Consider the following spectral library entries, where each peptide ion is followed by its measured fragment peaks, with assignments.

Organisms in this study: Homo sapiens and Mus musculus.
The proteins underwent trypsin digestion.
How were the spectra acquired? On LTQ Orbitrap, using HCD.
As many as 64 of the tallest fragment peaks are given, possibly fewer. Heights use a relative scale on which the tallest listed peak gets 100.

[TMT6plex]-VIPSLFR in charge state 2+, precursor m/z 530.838
112.087 4 immonium R-NH3
115.086 3
116.070 5
120.081 60 immonium F
158.092 20 y1-NH3+
167.081 7 internal PS-H2O
173.149 4
175.119 83 y1+
178.352 4
185.092 9 internal PS
186.153 4
188.159 5
190.097 17
230.170 71 intact tag
233.164 5 internal LF-CO
261.159 4 internal LF
262.155 5
280.165 16 internal IPS-H2O
298.176 19 internal IPS
301.243 37 a1+
305.160 31 y2-NH3+
322.187 8 y2+
328.255 5
329.238 84 b1+
376.276 5
414.328 11 a2+
417.249 9
418.247 14 y3-NH3+
431.245 9
435.271 4 y3+
442.323 95 b2+
445.244 8 internal PSLF
462.271 4
463.308 4
515.834 3
521.834 8 precursor-H2O++
522.303 5 y4+
550.340 7
559.323 7
578.313 18
598.412 10 a4+
601.344 4 y5-H2O+
602.329 34 y5-NH3+
608.396 24 b4-H2O+
619.355 66 y5+
621.376 5
626.407 74 b4+
693.485 4
711.495 29 a5+
715.412 8 y6-NH3+
721.480 8 b5-H2O+
732.439 47 y6+
739.491 42 b5+
794.439 4
822.433 7
831.507 24
858.563 5 a6+
885.522 9
886.561 5 b6+
888.530 7
902.544 59
903.544 100
905.554 49
906.551 60
Posterior probability: 0.99

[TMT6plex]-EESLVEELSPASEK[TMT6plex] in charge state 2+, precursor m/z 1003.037
110.071 4
169.096 3 internal PA
173.149 5
175.118 6
176.159 7
178.348 26
186.152 6
188.159 10
201.122 5 internal SL
229.118 4 internal VE
230.170 100 intact tag
230.176 6
248.180 6
256.128 4 internal SPA
259.092 5 internal EE
312.154 5
331.217 20 a1+
345.197 4
359.212 31 b1+
376.275 43 y1+
460.260 18 a2+
488.255 44 b2+
505.318 15 y2+
547.292 18 a3+
557.276 8 b3-H2O+
575.286 66 b3+
592.349 28 y3+
602.313 4
605.323 3
642.365 5
660.376 29 a4+
663.386 5 y4+
670.359 12 b4-H2O+
688.370 62 b4+
742.428 4 y5-H2O+
759.442 7 a5+
760.439 62 y5+
787.438 40 b5+
847.471 23 y6+
888.485 5 a6+
903.511 4
916.481 39 b6+
960.554 9 y7+
994.534 4 precursor-NH3++
1017.528 8 a7+
1018.531 8 a7+ 13C
1027.510 3 b7-H2O+
1028.516 4 b7-H2O+ 13C
1045.523 36 b7+
1046.526 43 b7+ 13C
1089.596 5 y8+
1090.599 9
1131.616 3
1158.606 12 b8+
1159.610 16 b8+ 13C
1201.632 5
1218.639 9 y9+
1219.640 12 y9+ 13C
1227.627 5 b9-H2O+
1228.630 10
1245.638 7 b9+
1246.641 12
1318.709 6
1847.950 4
Posterior probability: 0.99

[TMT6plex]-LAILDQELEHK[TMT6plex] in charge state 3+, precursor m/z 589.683
110.071 20 immonium H
133.061 8
156.077 4
157.133 2 internal AI-CO
178.348 4
185.128 2 internal AI
215.139 4 internal EL-CO
221.103 5
229.118 11 internal LD
230.170 50 intact tag
240.097 2 internal QE-H2O
241.081 4
243.134 3 internal EL
244.093 11 internal DQ
248.165 3
249.098 5 internal EH-H2O
257.171 49 y2++
258.108 5 internal QE
267.108 5 internal EH
312.687 15 y3-H2O++
315.259 8 a1+
320.733 3
321.692 4 y3++
330.270 2
342.202 2 internal ILD
343.254 20 b1+
356.108 4
356.208 2
357.177 3 internal LDQ
373.135 4 internal DQE
376.276 83 y1+
378.234 4 y4++
386.260 3
386.296 4 a2+
414.291 59 b2+
433.750 3 y5-H2O++
489.268 2
495.324 3 y2-H2O+
497.780 3 y6-H2O++
498.272 4 y6-NH3++
499.381 9 a3+
506.796 2
513.335 73 y2+
526.373 2
527.376 100 b3+
612.465 3 a4+
624.367 17 y3-H2O+
640.460 52 b4+
642.377 36 y3+
657.486 2
754.484 2
755.485 85 b5+
772.513 9
855.550 6 a6+
866.495 4 y5-H2O+
883.545 29 b6+
884.501 5 y5+
984.593 8 a7+
995.549 4
1012.587 35 b7+
1125.671 5 b8+
1127.590 3 y7+
1240.674 2 y8+
1254.713 5 b9+
Posterior probability: 0.99

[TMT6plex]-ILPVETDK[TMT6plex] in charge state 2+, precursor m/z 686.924
110.071 4
120.080 2
136.075 2
169.133 6 internal PV-CO
173.149 4
175.118 3
175.156 3
176.159 4
178.344 2
178.351 6
183.149 2 internal LP-CO
186.152 4
188.159 5
197.128 5 internal PV
211.143 2 internal LP
229.185 2
230.170 100 intact tag
237.123 3
248.180 4
273.212 1
301.207 2
303.145 1
313.243 1
315.259 35 a1+
326.170 3 internal PVE
342.270 7
343.254 56 b1+
376.275 40 y1+
412.348 2
428.343 5 a2+
456.338 28 b2+
491.302 5 y2+
505.318 2
542.245 2 internal PVETD
553.390 2 b3+
592.350 10 y3+
652.459 2 b4+
653.462 3
703.382 2 y4-H2O+
704.384 2
721.392 8 y4+
722.396 8
760.388 2
763.398 2
765.434 3
781.501 2 b5+
782.504 3
820.460 3 y5+
821.463 5
874.483 1
899.503 2 y6-H2O+
900.504 2
917.513 17 y6+
918.516 33
997.579 1 b7+
998.578 4
1030.599 4 y7+
1031.600 11
1144.683 2
1201.713 1
1215.724 5
1216.720 8
1218.729 5
1219.727 5
Posterior probability: 0.99